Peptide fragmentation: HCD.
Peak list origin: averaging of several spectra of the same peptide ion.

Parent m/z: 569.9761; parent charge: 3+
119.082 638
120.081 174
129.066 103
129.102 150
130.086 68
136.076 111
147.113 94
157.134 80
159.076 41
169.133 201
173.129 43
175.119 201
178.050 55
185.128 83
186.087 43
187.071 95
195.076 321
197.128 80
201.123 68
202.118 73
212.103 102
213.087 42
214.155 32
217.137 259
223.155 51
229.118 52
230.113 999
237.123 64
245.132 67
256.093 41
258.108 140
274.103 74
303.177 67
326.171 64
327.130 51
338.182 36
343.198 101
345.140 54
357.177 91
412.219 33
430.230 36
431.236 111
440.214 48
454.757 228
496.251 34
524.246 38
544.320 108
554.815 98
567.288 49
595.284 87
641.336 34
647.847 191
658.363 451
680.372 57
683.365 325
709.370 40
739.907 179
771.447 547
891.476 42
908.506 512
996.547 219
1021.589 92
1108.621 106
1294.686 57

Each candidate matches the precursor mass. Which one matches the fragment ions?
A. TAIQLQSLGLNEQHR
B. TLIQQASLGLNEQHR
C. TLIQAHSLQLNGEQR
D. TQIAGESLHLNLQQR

Candidate D.

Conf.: near certain, 99%
Fragment ions:
  129.066 internal-AG
  157.134 internal-IA-CO
  159.076 internal-GE-CO
  173.129 internal-SL-CO
  175.119 y1
  185.128 internal-IA
  187.071 internal-GE
  201.123 internal-SL
  202.118 a2
  212.103 b2-H2O
  213.087 b2-NH3
  230.113 b2
  256.093 internal-GES-H2O
  258.108 internal-AGE
  274.103 internal-GES
  303.177 y2
  326.171 b3-NH3
  338.182 internal-SLH
  343.198 b3
  345.140 internal-AGES
  431.236 y3
  454.757 y7++
  544.320 y4
  554.815 y9++
  641.336 y5-NH3
  647.847 y11++
  658.363 y5
  683.365 y12++
  739.907 y13++
  771.447 y6
  891.476 y7-NH3
  908.506 y7
  1021.589 y8
  1108.621 y9
  1294.686 y11